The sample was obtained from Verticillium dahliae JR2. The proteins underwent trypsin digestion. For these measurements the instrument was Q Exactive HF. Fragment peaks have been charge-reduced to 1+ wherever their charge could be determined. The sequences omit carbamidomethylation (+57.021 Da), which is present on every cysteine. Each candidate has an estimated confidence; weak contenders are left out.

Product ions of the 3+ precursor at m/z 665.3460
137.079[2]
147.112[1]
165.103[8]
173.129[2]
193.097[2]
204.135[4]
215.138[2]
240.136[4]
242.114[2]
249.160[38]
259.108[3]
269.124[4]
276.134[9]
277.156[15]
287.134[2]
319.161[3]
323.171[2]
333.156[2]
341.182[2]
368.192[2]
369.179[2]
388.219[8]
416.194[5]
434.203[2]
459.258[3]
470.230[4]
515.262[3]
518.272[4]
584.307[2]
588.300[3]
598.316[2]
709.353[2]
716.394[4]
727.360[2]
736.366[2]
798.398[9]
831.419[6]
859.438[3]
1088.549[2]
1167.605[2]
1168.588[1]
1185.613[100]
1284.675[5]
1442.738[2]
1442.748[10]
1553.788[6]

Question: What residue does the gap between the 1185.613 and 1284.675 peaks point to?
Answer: The residue mass of valine (V) is 99.068, which matches the gap of 99.062.

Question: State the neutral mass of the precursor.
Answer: 1993.016 Da; that is (m/z − 1.00728) times 3.

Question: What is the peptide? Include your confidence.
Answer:
#1 YIFQGTVPGSIDKEAPSGK, probability 99%

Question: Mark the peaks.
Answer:
m/z 147.112: y1 +K
m/z 204.135: y2 +G
m/z 388.219: y4 +PS
m/z 459.258: y5 +A
m/z 588.300: y6 +E
m/z 716.394: y7 +K
m/z 831.419: y8 +D
m/z 1088.549: y11 +GSI
m/z 1185.613: y12 +P
m/z 1284.675: y13 +V
m/z 1442.748: y15 +GT
m/z 859.438: y17^2 +FQ
m/z 277.156: b2 +YI
m/z 137.079: y3-H2O^2
m/z 1167.605: y12-H2O
m/z 1168.588: y12-NH3
m/z 584.307: y12-H2O^2
m/z 1553.788: y16-NH3
m/z 249.160: a2
m/z 242.114: int PGS
m/z 269.124: int QGT-H2O
m/z 276.134: int FQ
m/z 287.134: int QGT
m/z 333.156: int FQG
m/z 341.182: int VPGS
m/z 434.203: int FQGT
m/z 598.316: int PGSIDK

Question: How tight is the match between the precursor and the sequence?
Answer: By calculation the m/z is 665.3458, which means an error of +0.3 ppm.

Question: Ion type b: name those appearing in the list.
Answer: b2.